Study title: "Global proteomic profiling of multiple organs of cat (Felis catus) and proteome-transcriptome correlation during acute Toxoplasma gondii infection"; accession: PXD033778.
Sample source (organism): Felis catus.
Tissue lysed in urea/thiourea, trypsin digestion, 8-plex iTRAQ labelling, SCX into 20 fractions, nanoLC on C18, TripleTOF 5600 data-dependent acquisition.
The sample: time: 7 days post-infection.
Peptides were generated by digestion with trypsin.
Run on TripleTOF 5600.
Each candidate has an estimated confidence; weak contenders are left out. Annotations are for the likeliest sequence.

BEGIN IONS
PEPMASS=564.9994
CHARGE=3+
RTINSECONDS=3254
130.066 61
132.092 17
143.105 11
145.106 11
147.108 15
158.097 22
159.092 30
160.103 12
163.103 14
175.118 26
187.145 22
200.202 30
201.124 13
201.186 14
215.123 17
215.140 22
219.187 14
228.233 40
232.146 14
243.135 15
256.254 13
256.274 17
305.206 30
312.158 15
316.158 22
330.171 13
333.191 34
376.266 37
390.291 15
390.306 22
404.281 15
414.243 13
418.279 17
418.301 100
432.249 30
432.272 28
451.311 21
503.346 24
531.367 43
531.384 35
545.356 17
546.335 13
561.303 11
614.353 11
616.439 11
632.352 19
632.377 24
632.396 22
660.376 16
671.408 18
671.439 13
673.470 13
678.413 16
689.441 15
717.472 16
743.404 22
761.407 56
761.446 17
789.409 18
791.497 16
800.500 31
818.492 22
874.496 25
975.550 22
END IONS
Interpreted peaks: y1 175.12, y3 333.19, y4 432.25, y6 632.38, y7 761.41, y8 874.50, y9 975.55, b1 418.30, b2 531.38, b3 717.47, b4 818.49, y3-NH3 316.16, y4-H2O 414.24, y6-H2O 614.35, y7-H2O 743.40, b4-H2O 800.50, a1 390.31, W immonium 159.09
Proposed peptides:
1. [iTRAQ8plex]-LLWTLESLVTGR isolated at M+1 (90%)
2. [iTRAQ8plex]-LM[Oxidation]LLLEVISGER (5%)
The evidence is split between these peptides.
Molecular formula: C71[13C]7H130N19[15N]O21
Monoisotopic mass: 1690.9925 Da
Backbone bonds with an ion: 9 of 11
Measured neutral mass: 1691.976 Da (M+1 peak)